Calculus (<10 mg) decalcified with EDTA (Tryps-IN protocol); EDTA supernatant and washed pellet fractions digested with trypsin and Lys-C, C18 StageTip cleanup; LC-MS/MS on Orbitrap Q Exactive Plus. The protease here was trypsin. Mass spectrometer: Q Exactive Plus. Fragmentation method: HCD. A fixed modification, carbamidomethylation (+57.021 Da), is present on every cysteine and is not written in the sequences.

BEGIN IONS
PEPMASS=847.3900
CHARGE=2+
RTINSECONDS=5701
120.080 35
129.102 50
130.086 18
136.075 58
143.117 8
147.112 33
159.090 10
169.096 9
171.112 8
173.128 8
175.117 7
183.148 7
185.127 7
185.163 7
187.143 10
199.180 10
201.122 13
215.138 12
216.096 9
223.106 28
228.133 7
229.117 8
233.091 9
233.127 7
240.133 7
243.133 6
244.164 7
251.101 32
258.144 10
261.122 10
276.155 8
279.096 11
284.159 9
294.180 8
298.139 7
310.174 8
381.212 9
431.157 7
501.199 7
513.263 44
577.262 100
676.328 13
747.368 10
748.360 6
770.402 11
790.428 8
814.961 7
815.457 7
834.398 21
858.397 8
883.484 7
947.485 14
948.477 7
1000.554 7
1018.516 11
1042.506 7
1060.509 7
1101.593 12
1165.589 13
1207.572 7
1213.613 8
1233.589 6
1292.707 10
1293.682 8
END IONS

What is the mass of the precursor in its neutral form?
(m/z − 1.00728) × 2 = 1692.765 Da.

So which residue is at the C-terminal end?
K, lysine.

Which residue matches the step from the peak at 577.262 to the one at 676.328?
The gap equals 99.066 and corresponds to valine (V), which has a residue mass of 99.068.

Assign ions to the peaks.
147.112,y1 +K
276.155,y2 +E
577.262,y5 +PGM(+15.99)
676.328,y6 +V
747.368,y7 +A
834.398,y8 +S
947.485,y9 +L
1018.516,y10 +A
1165.589,y11 +F
251.101,b2 +SY
129.102,y1-H2O
130.086,y1-NH3
258.144,y2-H2O
513.263,y5-CH4SO
770.402,y8-CH4SO
883.484,y9-CH4SO
1101.593,y11-CH4SO
233.091,b2-H2O
223.106,a2
143.117,int. AV-CO
171.112,int. AV
173.128,int. LS-CO
185.127,int. AL
201.122,int. LS
279.096,int. YD
431.157,int. PGM(+15.99)E
120.080,imm. F
136.075,imm. Y

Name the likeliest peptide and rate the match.
SYDYFALSAVPGM(+15.99)EK
How sure: probable, 95%

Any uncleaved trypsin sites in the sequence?
Missed cleavages: none.

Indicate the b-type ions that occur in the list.
b2.

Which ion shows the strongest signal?
The ion y5 gives the peak at m/z 577.262; it corresponds to the last 5 residues (PGMEK), charge 1+.